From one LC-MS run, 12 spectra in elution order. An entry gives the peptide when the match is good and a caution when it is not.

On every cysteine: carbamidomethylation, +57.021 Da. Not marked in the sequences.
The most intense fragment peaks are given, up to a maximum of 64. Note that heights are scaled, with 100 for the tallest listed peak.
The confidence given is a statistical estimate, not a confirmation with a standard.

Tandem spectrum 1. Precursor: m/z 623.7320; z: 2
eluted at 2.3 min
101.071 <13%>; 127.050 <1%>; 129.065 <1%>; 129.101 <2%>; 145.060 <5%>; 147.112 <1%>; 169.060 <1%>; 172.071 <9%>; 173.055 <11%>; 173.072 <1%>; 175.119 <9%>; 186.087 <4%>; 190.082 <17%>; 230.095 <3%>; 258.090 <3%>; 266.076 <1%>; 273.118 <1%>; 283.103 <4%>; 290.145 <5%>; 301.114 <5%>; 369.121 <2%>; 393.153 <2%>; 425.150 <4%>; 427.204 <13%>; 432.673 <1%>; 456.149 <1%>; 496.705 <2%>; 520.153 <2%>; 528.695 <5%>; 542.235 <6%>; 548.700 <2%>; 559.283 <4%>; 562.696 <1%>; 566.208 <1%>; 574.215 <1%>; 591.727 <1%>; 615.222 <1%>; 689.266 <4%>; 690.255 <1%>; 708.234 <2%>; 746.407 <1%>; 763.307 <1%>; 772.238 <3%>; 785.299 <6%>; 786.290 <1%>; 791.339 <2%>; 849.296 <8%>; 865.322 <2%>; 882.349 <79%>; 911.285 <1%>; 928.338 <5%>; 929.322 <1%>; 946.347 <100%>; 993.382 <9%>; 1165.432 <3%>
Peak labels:
ion	m/z
y1 +R	175.119
y2 +D	290.145
y3 +H	427.204
y4 +D	542.235
y5 +M[+15.9949]	689.266
y6 +C	849.296
y6(2+)	425.150
y7 +P	946.347
b2 +DG	173.055
b3 +Q	301.114
y6-CH4SO	785.299
y6-CH4SO(2+)	393.153
y7-CH4SO	882.349
y7-H2O	928.338
y7-NH3	929.322
b3-H2O	283.103
a2	145.060
a3	273.118
prec-NH3(2+)	615.222
int. GQ	186.087
int. PC-CO	230.095
int. PC	258.090
int. PCM[+15.9949]D	520.153
int. PCM[+15.9949]DHD	772.238
Q immonium	101.071
Plausible peptides:
1. DGQPCM[+15.9949]DHDR: 99%

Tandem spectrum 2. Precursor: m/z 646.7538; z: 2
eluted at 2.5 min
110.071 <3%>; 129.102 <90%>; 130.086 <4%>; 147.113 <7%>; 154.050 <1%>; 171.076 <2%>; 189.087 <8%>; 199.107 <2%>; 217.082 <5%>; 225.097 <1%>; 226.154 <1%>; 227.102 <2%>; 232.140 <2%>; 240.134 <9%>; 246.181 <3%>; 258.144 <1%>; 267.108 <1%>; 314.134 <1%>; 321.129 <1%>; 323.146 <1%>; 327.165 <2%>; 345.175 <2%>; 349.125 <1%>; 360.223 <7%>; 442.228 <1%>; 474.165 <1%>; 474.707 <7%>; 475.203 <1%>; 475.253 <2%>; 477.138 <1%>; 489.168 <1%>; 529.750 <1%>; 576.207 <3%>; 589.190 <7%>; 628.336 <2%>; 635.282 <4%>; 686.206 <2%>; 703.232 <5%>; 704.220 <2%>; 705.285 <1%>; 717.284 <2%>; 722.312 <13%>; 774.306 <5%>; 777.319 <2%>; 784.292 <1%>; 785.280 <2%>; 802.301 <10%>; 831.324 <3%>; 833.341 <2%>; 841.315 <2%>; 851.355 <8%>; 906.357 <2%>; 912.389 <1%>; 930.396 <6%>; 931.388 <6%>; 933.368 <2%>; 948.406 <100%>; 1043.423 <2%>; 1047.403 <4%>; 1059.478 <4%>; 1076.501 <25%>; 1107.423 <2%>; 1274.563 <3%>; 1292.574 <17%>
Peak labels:
ion	m/z
y2 +GR	232.140
y7	841.315
y9 +HE	1107.423
b3 +GQH	323.146
y7-CH4SO	777.319
y8-CH4SO	906.357
y9-CH4SO	1043.423
H immonium	110.071
Plausible peptides:
1. GQHEM[+15.9949]SEMDGR: 60%
2. GQHEMSEM[+15.9949]DGR: 30%
The doubt is over which residue is modified.
Likely interfering peptide: SEKPESCDNVK [z=2] - y1 147.113, b2 217.082, y2 246.181, b3 345.175, y3 360.223, b4 442.228, y4 475.253, y5 635.282, y6 722.312, y7 851.355, b8 933.368, y8 948.406, b9 1047.403, y9 1076.501

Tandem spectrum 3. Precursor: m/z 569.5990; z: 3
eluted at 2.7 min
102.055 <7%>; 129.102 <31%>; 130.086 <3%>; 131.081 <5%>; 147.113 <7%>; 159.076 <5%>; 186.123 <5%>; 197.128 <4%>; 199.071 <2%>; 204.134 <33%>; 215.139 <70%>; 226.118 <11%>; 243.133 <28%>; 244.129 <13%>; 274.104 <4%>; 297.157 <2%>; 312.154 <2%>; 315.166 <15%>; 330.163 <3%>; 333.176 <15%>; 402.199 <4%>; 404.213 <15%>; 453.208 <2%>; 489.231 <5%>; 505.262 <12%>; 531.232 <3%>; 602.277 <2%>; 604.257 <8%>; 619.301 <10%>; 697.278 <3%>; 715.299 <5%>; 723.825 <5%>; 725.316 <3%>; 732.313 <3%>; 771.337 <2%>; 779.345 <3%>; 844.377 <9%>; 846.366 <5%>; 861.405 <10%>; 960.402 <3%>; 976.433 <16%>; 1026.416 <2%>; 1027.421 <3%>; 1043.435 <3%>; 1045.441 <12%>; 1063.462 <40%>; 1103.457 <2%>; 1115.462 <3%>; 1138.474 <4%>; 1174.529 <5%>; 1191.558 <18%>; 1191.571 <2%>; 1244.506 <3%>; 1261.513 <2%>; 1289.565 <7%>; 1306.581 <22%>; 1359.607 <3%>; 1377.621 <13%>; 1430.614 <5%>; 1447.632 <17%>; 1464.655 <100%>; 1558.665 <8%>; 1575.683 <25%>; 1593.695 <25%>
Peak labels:
ion	m/z
y1 +K	147.113
y2 +G	204.134
y3 +E	333.176
y4 +A	404.213
y5 +T	505.262
y6 +N	619.301
y8 +QN	861.405
y9 +D	976.433
y10 +S	1063.462
y11 +K	1191.558
y12 +D	1306.581
y13 +A	1377.621
y14 +S	1464.655
y15 +E	1593.695
b2 +LE	243.133
b3 +S	330.163
y1-H2O	129.102
y1-NH3	130.086
y2-H2O	186.123
y3-H2O	315.166
y5-H2O(2+)	244.129
y6-NH3	602.277
y8-NH3	844.377
y11-NH3	1174.529
y12-NH3	1289.565
y13-H2O	1359.607
y14-NH3	1447.632
y14-H2O(2+)	723.825
y15-H2O	1575.683
b3-H2O	312.154
a2	215.139
int. SA-CO	131.081
int. SA	159.076
int. SAD	274.104
int. SADK	402.199
E immonium	102.055
Plausible peptides:
1. LESADKSDQNNTAEGK: 99%

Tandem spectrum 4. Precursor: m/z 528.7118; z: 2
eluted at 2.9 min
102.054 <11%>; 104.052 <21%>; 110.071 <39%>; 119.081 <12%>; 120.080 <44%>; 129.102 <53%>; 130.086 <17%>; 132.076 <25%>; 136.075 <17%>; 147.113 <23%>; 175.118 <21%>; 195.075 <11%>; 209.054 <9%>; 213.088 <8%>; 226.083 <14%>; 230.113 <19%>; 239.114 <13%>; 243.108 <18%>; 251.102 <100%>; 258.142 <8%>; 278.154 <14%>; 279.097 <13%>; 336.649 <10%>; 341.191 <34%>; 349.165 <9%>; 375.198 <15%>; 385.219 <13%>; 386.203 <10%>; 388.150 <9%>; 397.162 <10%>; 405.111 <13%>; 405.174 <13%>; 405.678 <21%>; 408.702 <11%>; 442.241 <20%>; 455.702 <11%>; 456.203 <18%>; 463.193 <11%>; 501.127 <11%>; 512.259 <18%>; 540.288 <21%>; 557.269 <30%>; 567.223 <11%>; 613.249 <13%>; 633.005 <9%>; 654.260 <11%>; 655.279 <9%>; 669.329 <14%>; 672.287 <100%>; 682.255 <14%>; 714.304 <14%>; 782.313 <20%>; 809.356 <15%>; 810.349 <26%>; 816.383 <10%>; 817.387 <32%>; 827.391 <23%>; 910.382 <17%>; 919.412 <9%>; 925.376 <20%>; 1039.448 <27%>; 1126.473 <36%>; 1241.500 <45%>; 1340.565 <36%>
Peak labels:
ion	m/z
y1 +K	147.113
y2 +M	278.154
y4 +CE	567.223
y5 +D	682.255
y6 +K	810.349
y6(2+)	405.678
y7 +D	925.376
y7(2+)	463.193
y1-H2O	129.102
y1-NH3	130.086
y6-NH3(2+)	397.162
E immonium	102.054
M immonium	104.052
Plausible peptides:
1. MDKDCEMK: 90%

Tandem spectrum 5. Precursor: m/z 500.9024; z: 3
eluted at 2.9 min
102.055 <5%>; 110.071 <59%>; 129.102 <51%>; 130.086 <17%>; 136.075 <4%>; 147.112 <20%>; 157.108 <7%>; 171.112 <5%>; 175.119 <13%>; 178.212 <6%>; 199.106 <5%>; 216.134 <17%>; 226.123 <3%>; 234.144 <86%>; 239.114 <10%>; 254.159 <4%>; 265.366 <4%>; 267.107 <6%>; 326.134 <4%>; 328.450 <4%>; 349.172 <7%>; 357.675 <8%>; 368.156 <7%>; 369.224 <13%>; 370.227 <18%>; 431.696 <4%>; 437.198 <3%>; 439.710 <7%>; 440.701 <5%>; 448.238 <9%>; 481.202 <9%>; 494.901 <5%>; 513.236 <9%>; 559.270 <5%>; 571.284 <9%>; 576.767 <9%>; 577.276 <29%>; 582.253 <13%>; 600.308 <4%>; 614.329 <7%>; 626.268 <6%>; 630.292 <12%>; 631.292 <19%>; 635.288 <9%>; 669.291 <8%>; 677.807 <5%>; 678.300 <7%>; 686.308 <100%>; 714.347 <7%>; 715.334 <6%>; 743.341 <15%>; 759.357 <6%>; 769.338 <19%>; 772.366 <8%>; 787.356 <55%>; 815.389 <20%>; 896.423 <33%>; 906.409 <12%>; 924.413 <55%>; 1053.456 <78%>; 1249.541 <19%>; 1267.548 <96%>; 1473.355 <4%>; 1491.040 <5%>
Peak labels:
ion	m/z
y1 +K	147.112
y2 +S	234.144
y3 +D	349.172
y4 +V	448.238
y5 +E	577.276
y6 +H	714.347
y6(2+)	357.675
y7 +T	815.389
b2 +RP	254.159
b5 +STE	571.284
b6 +D	686.308
b7 +T	787.356
b8 +H	924.413
b9 +E	1053.456
b10(2+) +V	576.767
b11 +D	1267.548
y1-H2O	129.102
y1-NH3	130.086
y2-H2O	216.134
y5-H2O	559.270
b6-NH3	669.291
b7-H2O	769.338
b8-H2O	906.409
b11-H2O	1249.541
a7	759.357
a8	896.423
prec-H2O(3+)	494.901
int. TH	239.114
int. HE	267.107
int. THE	368.156
int. HEVD	481.202
E immonium	102.055
H immonium	110.071
Plausible peptides:
1. RPSTEDTHEVDSK: 99%

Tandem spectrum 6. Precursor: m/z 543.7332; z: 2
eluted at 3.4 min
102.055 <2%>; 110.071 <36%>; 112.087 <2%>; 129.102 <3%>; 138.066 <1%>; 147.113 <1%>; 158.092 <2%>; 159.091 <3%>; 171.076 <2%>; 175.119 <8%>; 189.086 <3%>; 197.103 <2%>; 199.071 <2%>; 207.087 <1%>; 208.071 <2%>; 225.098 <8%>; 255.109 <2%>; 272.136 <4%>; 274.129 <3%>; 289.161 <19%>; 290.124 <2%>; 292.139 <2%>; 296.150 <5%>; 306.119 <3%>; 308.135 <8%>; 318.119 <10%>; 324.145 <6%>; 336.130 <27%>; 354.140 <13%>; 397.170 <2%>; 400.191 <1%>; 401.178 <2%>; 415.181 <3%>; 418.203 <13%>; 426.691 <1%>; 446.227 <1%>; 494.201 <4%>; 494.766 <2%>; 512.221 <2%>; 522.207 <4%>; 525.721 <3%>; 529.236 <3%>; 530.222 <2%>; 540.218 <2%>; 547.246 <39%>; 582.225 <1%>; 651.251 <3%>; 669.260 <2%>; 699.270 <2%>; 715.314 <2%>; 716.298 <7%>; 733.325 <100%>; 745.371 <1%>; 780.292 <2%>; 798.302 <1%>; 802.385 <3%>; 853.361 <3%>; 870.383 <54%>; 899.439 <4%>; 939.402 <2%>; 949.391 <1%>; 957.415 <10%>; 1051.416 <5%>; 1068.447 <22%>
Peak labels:
ion	m/z
y1 +R	175.119
y2 +N	289.161
y3 +E	418.203
y4 +E	547.246
y4(2+)	274.129
y5 +W	733.325
y6 +H	870.383
y7 +S	957.415
b3 +ESH	354.140
b4 +W	540.218
b5 +E	669.260
b6 +E	798.302
y1-NH3	158.092
y2-NH3	272.136
y3-H2O	400.191
y3-NH3	401.178
y4-H2O	529.236
y4-NH3	530.222
y5-H2O	715.314
y5-NH3	716.298
y6-NH3	853.361
y6-H2O(2+)	426.691
y7-H2O	939.402
b2-H2O	199.071
b3-H2O	336.130
b4-H2O	522.207
b5-H2O	651.251
b6-H2O	780.292
a1	102.055
a2	189.086
a4	512.221
int. SH-CO	197.103
int. SH-H2O	207.087
int. SH	225.098
int. HW-CO	296.150
int. HW	324.145
int. HWEE	582.225
H immonium	110.071
R-NH3 immonium	112.087
W immonium	159.091
Plausible peptides:
1. ESHWEENR: 99%

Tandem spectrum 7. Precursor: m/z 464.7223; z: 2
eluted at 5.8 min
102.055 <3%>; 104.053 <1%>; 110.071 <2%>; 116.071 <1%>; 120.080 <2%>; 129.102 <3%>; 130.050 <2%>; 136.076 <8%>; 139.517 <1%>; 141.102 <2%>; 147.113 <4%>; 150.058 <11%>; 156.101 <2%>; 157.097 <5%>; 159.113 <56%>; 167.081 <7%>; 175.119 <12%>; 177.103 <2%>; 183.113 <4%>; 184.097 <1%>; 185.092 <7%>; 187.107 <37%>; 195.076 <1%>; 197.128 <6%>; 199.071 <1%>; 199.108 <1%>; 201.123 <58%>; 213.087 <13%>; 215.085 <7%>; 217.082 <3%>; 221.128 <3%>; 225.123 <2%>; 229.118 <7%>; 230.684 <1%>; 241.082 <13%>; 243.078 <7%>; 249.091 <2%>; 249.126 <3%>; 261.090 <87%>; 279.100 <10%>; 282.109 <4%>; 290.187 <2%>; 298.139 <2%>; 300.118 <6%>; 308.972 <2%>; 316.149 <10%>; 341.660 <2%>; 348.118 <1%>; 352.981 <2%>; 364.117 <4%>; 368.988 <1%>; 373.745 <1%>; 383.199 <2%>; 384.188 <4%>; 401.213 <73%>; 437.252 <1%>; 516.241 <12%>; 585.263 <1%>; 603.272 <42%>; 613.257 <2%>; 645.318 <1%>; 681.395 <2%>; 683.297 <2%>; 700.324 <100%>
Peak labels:
ion	m/z
y1 +R	175.119
y3 +PE	401.213
y4 +D	516.241
y5 +S	603.272
y6 +P	700.324
b2 +DL	229.118
y3-H2O	383.199
y3-NH3	384.188
y5-H2O	585.263
y6-NH3	683.297
y6-H2O(2+)	341.660
a2	201.123
int. PS-CO	157.097
int. PS-H2O	167.081
int. PS	185.092
int. DP	213.087
int. PSD-H2O	282.109
int. PSD	300.118
E immonium	102.055
Plausible peptides:
1. DLPSDPER: 98%

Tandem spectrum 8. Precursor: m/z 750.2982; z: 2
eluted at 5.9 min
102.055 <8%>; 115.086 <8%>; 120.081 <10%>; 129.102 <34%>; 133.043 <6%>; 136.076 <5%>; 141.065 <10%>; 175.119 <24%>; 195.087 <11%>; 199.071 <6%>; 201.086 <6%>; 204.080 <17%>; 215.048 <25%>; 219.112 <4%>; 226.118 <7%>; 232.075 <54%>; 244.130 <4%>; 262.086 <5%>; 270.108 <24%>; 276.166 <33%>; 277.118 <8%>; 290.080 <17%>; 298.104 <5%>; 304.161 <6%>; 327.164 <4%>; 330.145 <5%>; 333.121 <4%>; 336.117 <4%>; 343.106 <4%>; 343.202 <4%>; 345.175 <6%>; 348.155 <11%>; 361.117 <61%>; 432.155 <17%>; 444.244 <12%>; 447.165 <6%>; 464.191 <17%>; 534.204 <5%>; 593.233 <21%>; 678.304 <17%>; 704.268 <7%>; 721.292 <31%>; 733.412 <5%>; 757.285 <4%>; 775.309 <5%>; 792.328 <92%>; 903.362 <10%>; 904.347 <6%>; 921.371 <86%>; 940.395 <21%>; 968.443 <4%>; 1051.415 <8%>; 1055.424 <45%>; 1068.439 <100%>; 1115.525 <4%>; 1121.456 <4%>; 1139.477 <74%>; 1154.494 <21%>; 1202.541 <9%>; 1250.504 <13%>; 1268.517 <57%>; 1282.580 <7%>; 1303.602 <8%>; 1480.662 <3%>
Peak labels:
ion	m/z
y1 +R	175.119
y2 +E	304.161
y3 +C	464.191
y4 +E	593.233
y5 +Q	721.292
y6 +A	792.328
y7 +E	921.371
y8 +F	1068.439
y9 +A	1139.477
y10 +E	1268.517
b2 +AC	232.075
b3 +E	361.117
b4 +A	432.155
y3-NH3	447.165
y5-NH3	704.268
y6-NH3	775.309
y7-H2O	903.362
y7-NH3	904.347
y8-NH3	1051.415
y9-H2O	1121.456
y10-H2O	1250.504
b3-H2O	343.106
a2	204.080
a3	333.121
int. EA	201.086
int. AF	219.112
int. CE-CO	262.086
int. FE	277.118
int. CE	290.080
int. EAF-H2O	330.145
int. EAF	348.155
E immonium	102.055
F immonium	120.081
C(cam) immonium	133.043
Plausible peptides:
1. ACEAFEAQECER: 99%
Likely interfering peptide: TDKVDFDSAEDTR [z=2] - y2 276.166, b3 345.175, b4 444.244, y6 678.304, y8 940.395, y9 1055.424, y10 1154.494, y11 1282.580

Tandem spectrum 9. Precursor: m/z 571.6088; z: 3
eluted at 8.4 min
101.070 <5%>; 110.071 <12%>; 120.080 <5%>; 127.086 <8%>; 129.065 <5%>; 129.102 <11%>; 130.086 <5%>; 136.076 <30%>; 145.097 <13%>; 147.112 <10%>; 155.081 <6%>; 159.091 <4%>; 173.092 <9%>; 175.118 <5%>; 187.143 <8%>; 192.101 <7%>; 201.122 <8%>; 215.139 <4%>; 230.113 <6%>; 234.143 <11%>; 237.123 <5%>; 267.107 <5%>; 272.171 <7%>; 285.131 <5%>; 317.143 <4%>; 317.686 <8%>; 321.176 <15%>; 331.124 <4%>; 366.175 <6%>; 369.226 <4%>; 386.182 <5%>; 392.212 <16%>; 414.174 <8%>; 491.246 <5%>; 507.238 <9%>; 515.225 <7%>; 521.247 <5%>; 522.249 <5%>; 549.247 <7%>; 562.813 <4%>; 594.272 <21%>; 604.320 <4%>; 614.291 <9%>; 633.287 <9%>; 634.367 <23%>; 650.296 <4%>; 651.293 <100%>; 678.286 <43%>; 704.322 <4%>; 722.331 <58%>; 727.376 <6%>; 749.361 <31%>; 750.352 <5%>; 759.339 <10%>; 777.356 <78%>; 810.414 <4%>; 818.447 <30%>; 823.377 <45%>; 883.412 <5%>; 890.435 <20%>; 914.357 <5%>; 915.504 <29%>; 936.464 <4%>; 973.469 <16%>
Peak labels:
ion	m/z
y1 +K	147.112
y2 +S	234.143
y3 +S	321.176
y4 +A	392.212
y5 +D	507.238
y6 +S	594.272
y7 +G	651.293
y8 +A	722.331
y9 +T	823.377
y10 +I	936.464
b4	549.247
b5 +E	678.286
b6 +V	777.356
b7 +I	890.435
y1-H2O	129.102
y1-NH3	130.086
y7-H2O	633.287
y7-H2O(2+)	317.143
y8-H2O	704.322
b6-H2O	759.339
b8-H2O	973.469
a2	237.123
a4	521.247
a5	650.296
a6	749.361
int. AG-CO	101.070
int. AG	129.065
int. TA-CO	145.097
int. TA-H2O	155.081
int. TA	173.092
int. IT-CO	187.143
int. IT	215.139
int. TAG	230.113
int. HE	267.107
int. AGSD	331.124
int. HEV	366.175
int. TFH	386.182
int. FHE	414.174
int. TFHE	515.225
H immonium	110.071
F immonium	120.080
Y immonium	136.076
Plausible peptides:
1. YTFHEVITAGSDASSK: 99%

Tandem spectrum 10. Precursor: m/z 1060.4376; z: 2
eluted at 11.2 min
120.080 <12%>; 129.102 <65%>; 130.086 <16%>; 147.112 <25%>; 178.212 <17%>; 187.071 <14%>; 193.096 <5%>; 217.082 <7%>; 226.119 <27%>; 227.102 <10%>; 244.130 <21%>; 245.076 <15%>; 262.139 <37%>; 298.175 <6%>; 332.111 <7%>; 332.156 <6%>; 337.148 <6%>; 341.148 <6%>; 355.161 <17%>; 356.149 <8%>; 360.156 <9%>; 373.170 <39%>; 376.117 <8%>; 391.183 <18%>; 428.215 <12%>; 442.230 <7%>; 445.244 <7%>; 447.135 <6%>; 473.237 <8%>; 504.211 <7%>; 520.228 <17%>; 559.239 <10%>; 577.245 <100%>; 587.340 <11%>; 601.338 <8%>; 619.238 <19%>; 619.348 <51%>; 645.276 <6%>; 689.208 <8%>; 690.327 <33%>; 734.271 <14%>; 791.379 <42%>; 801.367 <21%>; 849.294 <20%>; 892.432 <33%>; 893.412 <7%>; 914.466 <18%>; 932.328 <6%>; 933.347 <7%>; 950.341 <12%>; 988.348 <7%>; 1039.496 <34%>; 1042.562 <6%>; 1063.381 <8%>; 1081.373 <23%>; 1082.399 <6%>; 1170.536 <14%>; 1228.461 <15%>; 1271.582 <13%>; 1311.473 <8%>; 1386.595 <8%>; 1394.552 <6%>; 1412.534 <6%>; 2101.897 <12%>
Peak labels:
ion	m/z
y1 +K	147.112
y2 +D	262.139
y3 +E	391.183
y4 +E	520.228
y5 +G	577.245
y6 +L	690.327
y7 +T	791.379
y8 +T	892.432
y9 +F	1039.496
y10 +M	1170.536
y11 +T	1271.582
y12 +D	1386.595
b2 +KD	244.130
b3 +E	373.170
b4 +M	504.211
b5 +D	619.238
b6 +D	734.271
b7 +D	849.294
b8 +T	950.341
b9 +M	1081.373
b10 +F	1228.461
y1-H2O	129.102
y1-NH3	130.086
y5-H2O	559.239
b2-H2O	226.119
b2-NH3	227.102
b3-H2O	355.161
b3-NH3	356.149
b8-H2O	932.328
b9-H2O	1063.381
b11-H2O	1311.473
b12-H2O	1412.534
int. GE	187.071
int. DT	217.082
int. DE	245.076
int. DDT	332.111
int. DEM	376.117
int. DDDT	447.135
F immonium	120.080
Plausible peptides:
1. KDEMDDDTMFTTLGEEDK: 99%

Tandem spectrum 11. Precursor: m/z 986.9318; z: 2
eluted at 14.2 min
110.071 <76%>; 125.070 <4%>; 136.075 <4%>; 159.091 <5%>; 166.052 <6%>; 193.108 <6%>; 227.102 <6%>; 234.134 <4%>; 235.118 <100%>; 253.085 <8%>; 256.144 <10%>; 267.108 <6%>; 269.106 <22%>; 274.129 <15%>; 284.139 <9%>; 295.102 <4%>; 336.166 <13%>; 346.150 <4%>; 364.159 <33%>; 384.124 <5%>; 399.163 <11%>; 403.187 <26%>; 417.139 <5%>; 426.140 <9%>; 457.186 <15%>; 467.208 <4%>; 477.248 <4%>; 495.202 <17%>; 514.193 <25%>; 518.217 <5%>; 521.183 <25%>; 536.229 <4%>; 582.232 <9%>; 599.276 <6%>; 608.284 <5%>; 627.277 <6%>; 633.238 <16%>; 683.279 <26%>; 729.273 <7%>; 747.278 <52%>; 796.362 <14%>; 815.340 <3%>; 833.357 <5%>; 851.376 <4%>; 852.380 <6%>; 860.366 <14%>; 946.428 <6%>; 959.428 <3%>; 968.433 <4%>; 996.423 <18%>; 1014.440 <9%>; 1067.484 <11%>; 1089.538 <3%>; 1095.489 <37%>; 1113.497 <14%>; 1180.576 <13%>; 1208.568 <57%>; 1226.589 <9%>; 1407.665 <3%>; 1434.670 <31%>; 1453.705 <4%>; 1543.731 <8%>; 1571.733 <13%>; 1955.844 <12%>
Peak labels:
ion	m/z
y1 +M[+15.9949]	166.052
y2 +S	253.085
y3 +M	384.124
y4 +H	521.183
y6 +PE	747.278
y7 +L	860.366
y8 +V	959.428
b2 +HP	235.118
b4 +WD	536.229
b7 +DIS	851.376
b8 +Y	1014.440
b9 +V	1113.497
b10 +L	1226.589
y4-CH4SO	457.186
y6-CH4SO	683.279
y6-H2O	729.273
y7-CH4SO	796.362
b3-H2O	403.187
b4-H2O	518.217
b5-H2O	633.238
b7-H2O	833.357
b8-H2O	996.423
b9-H2O	1095.489
b10-H2O	1208.568
b12-H2O	1434.670
b13-H2O	1571.733
int. PE	227.102
int. PW-CO	256.144
int. EH	267.108
int. HM	269.106
int. PW	284.139
int. PEH-H2O	346.150
int. PEH	364.159
int. PWD	399.163
int. WDD	417.139
int. LPEH	477.248
int. PEHM	495.202
int. PWDD	514.193
int. PEHMS	582.232
int. PWDDI	627.277
H immonium	110.071
Y immonium	136.075
W immonium	159.091
Plausible peptides:
1. HPWDDISYVLPEHMSM[+15.9949]: 95%

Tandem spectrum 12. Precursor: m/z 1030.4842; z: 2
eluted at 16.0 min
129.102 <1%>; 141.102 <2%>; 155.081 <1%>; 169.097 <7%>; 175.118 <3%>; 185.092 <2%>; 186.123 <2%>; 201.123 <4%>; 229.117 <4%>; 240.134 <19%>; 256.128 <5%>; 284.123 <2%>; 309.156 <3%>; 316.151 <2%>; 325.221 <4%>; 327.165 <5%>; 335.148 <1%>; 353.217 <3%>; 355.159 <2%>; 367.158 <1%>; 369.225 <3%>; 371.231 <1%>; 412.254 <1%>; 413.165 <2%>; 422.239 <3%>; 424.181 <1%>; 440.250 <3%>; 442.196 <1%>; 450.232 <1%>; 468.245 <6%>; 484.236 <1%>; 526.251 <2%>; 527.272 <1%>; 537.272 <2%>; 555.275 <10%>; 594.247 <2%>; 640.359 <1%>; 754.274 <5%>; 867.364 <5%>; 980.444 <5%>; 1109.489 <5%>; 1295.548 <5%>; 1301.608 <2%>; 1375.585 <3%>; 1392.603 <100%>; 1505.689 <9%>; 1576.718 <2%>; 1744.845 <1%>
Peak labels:
ion	m/z
y1 +R	175.118
y2 +C	335.148
y4 +CV	594.247
y5 +C	754.274
y6 +L	867.364
y7 +L	980.444
y8 +E	1109.489
y10 +GE	1295.548
y11 +P	1392.603
y12 +L	1505.689
y13 +A	1576.718
b2 +DI	229.117
b3 +S	316.151
b5 +PA	484.236
b6 +A	555.275
y11-NH3	1375.585
b6-H2O	537.272
a2	201.123
int. PA-CO	141.102
int. PG	155.081
int. PA	169.097
int. SP	185.092
int. PAA	240.134
int. SPA	256.128
int. PGE	284.123
int. SPAA	327.165
int. PAAL	353.217
int. PGEE	413.165
int. PGEEL	526.251
Plausible peptides:
1. DISPAALPGEELLCCVCR: 99%

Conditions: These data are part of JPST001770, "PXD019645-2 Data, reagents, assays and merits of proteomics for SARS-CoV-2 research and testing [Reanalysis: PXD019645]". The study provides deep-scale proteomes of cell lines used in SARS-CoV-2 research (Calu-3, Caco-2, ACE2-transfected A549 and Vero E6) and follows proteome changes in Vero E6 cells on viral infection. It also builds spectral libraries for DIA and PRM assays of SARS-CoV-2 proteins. The proteins had been digested by trypsin. Tandem mass spectra were obtained on Orbitrap Fusion Lumos.